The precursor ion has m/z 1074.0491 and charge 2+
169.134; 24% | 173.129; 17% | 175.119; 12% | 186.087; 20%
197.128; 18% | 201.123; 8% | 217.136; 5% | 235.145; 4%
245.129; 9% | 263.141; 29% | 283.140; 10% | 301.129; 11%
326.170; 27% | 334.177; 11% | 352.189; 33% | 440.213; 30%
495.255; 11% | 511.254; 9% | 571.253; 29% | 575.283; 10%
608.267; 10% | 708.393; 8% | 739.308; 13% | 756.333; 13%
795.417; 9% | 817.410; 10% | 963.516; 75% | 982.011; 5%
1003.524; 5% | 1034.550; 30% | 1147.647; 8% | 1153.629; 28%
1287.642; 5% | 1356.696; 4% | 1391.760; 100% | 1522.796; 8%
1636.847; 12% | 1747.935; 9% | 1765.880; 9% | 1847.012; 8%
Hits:
* GQPVENMPFLAPASGYVLEK - 0.99
PTMs: none; Elemental formula: C98H151N23O29S; Theoretical neutral mass: 2146.0769 Da; Precursor error: +3.2 ppm; Intensity explained: 73%; Bond coverage: 10 of 19; Protein: Cation efflux system protein CusB (MXAN_0989, Q1DDM3); Taxon: Myxococcus xanthus; Observed mass: 2146.084 Da; Stretches of unproven order: G1-Q2, P8-L10, P12-A13, G15-K20
Fragment matches:
mz,ion
169.134,int(PV-CO)
186.087,b2
197.128,int(PV)
235.145,int(YV-CO)
245.129,int(PF)
263.141,int(YV)
283.140,b3
326.170,int(PVE)
440.213,int(PVEN)
511.254,b5
571.253,int(PVENM)
575.283,int(PASGYV)
608.267,b6-NH3
708.393,y6
739.308,b7-NH3
756.333,b7
795.417,y7
963.516,y9
1034.550,y10
1391.760,y13
1522.796,y14
1636.847,y15
1765.880,y16

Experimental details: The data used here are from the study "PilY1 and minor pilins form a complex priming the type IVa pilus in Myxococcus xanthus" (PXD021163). The sample was obtained from Myxococcus xanthus DK 1622. The enzyme used for digestion was trypsin. For these measurements the instrument was Q Exactive.